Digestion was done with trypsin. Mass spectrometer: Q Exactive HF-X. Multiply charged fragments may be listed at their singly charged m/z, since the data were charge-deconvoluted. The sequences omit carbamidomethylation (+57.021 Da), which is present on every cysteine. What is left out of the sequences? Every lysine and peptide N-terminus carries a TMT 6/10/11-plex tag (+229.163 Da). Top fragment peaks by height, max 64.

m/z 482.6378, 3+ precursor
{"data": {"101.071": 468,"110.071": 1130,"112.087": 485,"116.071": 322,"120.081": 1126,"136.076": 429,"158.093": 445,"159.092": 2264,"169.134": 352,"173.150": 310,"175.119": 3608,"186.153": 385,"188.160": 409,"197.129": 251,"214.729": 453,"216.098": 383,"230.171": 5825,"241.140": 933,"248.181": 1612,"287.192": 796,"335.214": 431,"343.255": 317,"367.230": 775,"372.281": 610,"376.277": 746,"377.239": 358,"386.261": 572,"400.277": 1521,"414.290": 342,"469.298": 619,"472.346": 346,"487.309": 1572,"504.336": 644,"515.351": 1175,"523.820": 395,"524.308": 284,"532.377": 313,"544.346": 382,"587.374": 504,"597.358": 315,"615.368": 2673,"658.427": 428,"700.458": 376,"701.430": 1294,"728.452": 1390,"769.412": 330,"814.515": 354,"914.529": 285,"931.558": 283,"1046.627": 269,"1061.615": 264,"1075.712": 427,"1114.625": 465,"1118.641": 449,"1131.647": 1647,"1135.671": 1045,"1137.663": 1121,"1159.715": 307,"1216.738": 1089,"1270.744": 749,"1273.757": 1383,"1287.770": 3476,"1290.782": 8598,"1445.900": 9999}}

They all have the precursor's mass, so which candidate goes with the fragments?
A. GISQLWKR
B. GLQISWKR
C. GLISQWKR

Answer: A

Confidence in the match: near certain, 99%
Fragment matches: 175.12 = y1, 532.38 = y2, 1046.63 = y6, 523.82 = y6++, 1159.72 = y7, 287.19 = b1, 400.28 = b2, 487.31 = b3, 615.37 = b4, 728.45 = b5, 914.53 = b6, 158.09 = y1-NH3, 515.35 = y2-NH3, 701.43 = y3-NH3, 814.52 = y4-NH3, 469.30 = b3-H2O, 597.36 = b4-H2O, 372.28 = a2, 587.37 = a4, 700.46 = a5, 1445.90 = p, 101.07 = immonium Q, 112.09 = immonium R-NH3, 159.09 = immonium W, 230.17 = intact tag